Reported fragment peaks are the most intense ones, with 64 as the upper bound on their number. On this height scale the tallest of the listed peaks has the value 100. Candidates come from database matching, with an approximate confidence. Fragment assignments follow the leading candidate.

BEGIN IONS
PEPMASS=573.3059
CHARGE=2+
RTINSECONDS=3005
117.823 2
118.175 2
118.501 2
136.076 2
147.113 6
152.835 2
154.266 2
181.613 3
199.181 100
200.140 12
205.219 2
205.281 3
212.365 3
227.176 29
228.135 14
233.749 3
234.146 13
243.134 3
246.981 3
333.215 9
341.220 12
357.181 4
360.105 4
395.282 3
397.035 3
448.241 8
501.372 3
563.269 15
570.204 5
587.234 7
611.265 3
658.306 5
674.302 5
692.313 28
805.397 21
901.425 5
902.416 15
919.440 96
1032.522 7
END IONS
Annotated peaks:
147.113 → y1
234.146 → y2
333.215 → y3
448.241 → y4
563.269 → y5
692.313 → y6
805.397 → y7
919.440 → y8
1032.522 → y9
227.176 → b2
341.220 → b3
674.302 → y6-H2O
901.425 → y8-H2O
902.416 → y8-NH3
199.181 → a2
200.140 → int. IN-CO
228.135 → int. IN
243.134 → int. LE
357.181 → int. NLE
360.105 → int. EDD
Candidate sequences:
  LINLEDDVSK (99%)
PTMs: none; Calculated monoisotopic mass: 1144.5976 Da; Mass error: -0.3 ppm; Matched intensity: 87%; Cleavages seen: 9 of 9; Protein match: LCCL domain-containing protein (PBANKA_1300700, A0A509API0); Protein positions: 474-483; Species: Plasmodium berghei; Measured neutral mass: 1144.597 Da; Residues the ladder does not order: none

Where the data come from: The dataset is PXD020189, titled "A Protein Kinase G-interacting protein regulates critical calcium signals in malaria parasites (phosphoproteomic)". Origin (species): Plasmodium berghei ANKA. The sample: strain: ANKA. The digest was prepared with trypsin. MS/MS acquired on Orbitrap Fusion Lumos.